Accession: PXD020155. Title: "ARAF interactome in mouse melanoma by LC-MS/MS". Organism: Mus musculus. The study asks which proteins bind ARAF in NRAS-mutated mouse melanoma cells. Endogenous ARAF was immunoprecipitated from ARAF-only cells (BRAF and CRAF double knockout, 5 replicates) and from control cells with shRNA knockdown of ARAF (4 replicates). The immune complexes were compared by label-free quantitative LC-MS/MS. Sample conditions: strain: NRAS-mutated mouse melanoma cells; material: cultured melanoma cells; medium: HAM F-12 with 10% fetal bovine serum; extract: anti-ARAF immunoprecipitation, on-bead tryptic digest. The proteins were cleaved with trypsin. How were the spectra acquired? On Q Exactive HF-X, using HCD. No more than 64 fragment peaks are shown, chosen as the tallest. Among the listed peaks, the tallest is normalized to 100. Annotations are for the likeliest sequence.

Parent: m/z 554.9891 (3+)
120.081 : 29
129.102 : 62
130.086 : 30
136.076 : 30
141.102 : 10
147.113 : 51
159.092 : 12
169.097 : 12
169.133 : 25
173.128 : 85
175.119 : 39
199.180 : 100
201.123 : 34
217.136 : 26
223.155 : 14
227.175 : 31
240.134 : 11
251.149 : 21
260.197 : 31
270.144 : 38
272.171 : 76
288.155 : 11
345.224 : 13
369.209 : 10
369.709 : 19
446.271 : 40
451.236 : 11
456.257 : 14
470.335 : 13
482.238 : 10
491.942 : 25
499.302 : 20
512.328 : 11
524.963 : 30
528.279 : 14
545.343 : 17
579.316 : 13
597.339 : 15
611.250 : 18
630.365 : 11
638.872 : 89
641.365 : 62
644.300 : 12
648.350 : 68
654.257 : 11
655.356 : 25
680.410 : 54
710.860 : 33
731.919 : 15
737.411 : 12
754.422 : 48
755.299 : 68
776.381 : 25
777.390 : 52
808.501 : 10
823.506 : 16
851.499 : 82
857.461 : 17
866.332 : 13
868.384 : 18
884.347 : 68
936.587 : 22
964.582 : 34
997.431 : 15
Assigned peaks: y13++ 638.87, a2+ 173.13, y2+ 272.17, y6+ 680.41, y1+ 175.12, b3-H2O+ 270.14, b2+ 201.12, y15++ 731.92, internal PAA 240.13, b3+ 288.16, y13-NH3++ 630.37, y7+ 808.50, b4-H2O+ 369.21
Interpretation: SLSVPAAGTAKPPTLPR
Estimated probability: 0.90
Alternative assignments: none close
Modifications: none | Elemental formula: C74H127N21O22 | Monoisotopic mass: 1661.9465 Da | Mass error: -0.6 ppm | Cleavages seen: 7 of 16